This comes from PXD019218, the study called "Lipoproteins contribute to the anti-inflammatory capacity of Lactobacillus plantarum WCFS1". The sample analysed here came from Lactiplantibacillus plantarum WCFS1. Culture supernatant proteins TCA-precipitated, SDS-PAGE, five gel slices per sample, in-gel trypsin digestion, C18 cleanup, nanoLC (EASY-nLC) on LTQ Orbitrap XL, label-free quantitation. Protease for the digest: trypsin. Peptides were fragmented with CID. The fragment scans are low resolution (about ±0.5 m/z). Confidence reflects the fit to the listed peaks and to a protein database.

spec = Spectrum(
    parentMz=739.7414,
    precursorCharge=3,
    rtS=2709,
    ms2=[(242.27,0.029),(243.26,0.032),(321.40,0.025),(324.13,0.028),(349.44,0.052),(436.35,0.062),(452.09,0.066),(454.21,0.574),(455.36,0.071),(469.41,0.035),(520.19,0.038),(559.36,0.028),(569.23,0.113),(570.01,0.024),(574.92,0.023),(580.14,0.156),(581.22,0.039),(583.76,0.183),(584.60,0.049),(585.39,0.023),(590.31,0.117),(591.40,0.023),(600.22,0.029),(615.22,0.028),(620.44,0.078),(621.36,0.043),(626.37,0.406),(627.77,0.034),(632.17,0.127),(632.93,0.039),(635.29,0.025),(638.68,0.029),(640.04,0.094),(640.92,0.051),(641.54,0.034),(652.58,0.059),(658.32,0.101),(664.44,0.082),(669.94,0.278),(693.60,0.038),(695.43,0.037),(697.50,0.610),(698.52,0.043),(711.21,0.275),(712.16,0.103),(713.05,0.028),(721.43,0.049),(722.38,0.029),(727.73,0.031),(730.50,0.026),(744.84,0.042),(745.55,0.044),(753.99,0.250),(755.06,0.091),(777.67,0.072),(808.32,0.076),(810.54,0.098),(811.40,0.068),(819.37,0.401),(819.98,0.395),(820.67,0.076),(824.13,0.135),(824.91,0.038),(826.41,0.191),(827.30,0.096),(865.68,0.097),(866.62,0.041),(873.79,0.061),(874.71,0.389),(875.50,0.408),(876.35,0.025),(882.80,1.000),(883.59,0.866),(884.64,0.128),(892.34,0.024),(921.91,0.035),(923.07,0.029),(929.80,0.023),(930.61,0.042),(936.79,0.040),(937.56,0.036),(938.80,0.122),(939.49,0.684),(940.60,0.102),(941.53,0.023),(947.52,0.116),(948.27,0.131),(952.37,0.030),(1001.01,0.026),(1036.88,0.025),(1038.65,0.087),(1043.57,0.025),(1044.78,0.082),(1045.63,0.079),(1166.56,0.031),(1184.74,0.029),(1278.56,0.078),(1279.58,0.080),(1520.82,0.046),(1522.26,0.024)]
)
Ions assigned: b3 324.13, b4 452.09, y4 454.21, y4 iso1 455.36, y5 569.23, b5 580.14, b5 iso1 581.22, y10^2 583.76, b10^2 590.31, b11^2 640.04, y17^3 669.94, y12^2 or y6 697.50, b6 711.21, b6 iso1 712.16, y13^2 753.99, y7-H2O 808.32, y14-H2O^2 810.54, y14^2 819.37, y7 826.41, y7 iso1 827.30, b15^2 882.80, y8 939.49, y8 iso1 940.60, y16^2 947.52, y9 1038.65, y18-H2O^2 1044.78, y10 1166.56, b11 1278.56, b13 1520.82
ID: [-17.0265]-QVLQQMILNKVLEKDYGSK
Match confidence: 0.99
Elemental formula: C99H165N25O30S | Calculated mass: 2216.1875 Da | Precursor mass error: +6.7 ppm | Backbone bonds with an ion: 12 of 18 | From protein: Foldase protein PrsA 1 (prsA1, Q88X05) | Location: 50-68 | Neutral mass: 2216.202 Da | Order taken from the database: Q1-V2, I7-N9, Y16-K19